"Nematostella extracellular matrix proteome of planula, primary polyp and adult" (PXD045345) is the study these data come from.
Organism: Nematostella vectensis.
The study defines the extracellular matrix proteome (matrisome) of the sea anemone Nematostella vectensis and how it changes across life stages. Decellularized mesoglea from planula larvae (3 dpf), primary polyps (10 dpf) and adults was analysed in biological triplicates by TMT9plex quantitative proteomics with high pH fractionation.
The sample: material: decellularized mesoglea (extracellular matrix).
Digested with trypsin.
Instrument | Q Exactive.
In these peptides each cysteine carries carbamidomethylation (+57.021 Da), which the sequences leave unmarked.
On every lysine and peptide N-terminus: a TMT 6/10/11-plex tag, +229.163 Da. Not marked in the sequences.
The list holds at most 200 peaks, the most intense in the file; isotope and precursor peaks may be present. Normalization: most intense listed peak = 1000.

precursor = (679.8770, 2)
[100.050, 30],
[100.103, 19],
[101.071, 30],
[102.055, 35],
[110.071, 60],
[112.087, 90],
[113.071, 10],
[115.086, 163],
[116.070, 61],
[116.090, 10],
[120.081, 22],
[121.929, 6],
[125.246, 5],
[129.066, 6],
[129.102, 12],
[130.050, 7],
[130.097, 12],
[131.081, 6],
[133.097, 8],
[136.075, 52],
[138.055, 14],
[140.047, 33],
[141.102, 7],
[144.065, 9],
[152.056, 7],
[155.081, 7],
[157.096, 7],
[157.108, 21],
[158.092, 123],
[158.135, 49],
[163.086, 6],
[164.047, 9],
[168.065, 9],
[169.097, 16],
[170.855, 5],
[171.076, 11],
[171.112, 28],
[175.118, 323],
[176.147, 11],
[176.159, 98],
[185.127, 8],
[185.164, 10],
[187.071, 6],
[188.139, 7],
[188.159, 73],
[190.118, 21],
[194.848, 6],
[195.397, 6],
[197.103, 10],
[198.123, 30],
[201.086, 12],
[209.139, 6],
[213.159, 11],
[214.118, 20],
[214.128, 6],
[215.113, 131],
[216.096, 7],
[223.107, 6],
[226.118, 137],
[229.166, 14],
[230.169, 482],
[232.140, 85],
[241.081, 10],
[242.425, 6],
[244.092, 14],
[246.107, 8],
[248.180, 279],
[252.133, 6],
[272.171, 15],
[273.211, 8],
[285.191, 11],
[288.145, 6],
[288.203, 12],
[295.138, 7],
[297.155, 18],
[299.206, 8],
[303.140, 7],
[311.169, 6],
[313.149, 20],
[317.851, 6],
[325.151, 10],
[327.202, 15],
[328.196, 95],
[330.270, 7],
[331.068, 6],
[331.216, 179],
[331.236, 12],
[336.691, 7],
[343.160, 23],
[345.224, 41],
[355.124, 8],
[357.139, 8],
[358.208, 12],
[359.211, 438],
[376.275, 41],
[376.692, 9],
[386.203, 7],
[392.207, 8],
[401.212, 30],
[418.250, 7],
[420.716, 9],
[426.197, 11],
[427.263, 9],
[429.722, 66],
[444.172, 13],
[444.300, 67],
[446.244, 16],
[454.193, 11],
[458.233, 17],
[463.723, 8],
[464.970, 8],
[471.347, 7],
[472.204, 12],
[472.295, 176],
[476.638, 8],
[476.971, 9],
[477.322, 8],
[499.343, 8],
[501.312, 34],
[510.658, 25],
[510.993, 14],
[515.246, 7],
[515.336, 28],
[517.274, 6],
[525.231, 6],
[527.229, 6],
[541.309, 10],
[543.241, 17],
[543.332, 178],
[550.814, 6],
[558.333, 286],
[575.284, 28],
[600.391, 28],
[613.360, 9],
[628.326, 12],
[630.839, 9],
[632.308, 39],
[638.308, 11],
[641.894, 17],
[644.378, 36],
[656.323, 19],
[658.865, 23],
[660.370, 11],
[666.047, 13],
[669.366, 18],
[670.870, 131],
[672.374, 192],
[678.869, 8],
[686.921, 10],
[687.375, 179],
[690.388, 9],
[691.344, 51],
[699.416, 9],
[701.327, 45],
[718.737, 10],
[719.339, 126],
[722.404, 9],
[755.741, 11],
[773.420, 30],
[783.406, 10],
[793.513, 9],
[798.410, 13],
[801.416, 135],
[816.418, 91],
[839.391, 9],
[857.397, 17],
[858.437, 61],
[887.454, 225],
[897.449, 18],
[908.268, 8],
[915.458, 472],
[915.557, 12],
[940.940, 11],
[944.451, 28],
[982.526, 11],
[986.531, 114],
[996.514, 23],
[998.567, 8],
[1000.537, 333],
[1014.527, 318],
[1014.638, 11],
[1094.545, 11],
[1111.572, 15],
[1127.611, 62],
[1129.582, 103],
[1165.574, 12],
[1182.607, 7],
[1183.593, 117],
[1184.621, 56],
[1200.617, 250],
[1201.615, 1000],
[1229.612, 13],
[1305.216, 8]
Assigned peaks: y1 (175.12); y2 (232.14); y3 (345.22); y5 (501.31); y6 (558.33); y7 (687.38); y8 (816.42); y9 (887.45); y10 (1000.54); b1 (359.21); b2 (472.30); b3 (543.33); b4 (672.37); b5 (801.42); b6 (858.44); b7 (915.46); b8 (1014.53); b9 (1127.61); b10 (1184.62); y1-18 (157.11); y1-17 (158.09); y2-18 (214.13); y2-17 (215.11); y3-17 (328.20); y4-17 (427.26); y6-17 (541.31); y7-18 (669.37); y8-18 (798.41); y10-18 (982.53); b5-18 (783.41); b7-18 (897.45); b8-18 (996.51); a1 (331.22); a3 (515.34); a4 (644.38); a5 (773.42); a8 (986.53); precursor-18(2+) (670.87); int GV-28 (129.10); int GV (157.10); int IG (171.11); int LA (185.13); int VI-28 (185.16); int EG (187.07); int AE (201.09); int VI (213.16); int GGV (214.12); int EGG (244.09); int GGVI (327.20); int EGGV (343.16); imm. E (102.06); imm. R-17 (112.09); tag ion (230.17)
Assignment: ELAEEGGVIGR
Match confidence: 0.99
Modifications: only the fixed ones; Precursor mass error: -0.7 ppm; Matched intensity: 56%; Protein's organism: Nematostella vectensis; Neutral mass: 1357.739 Da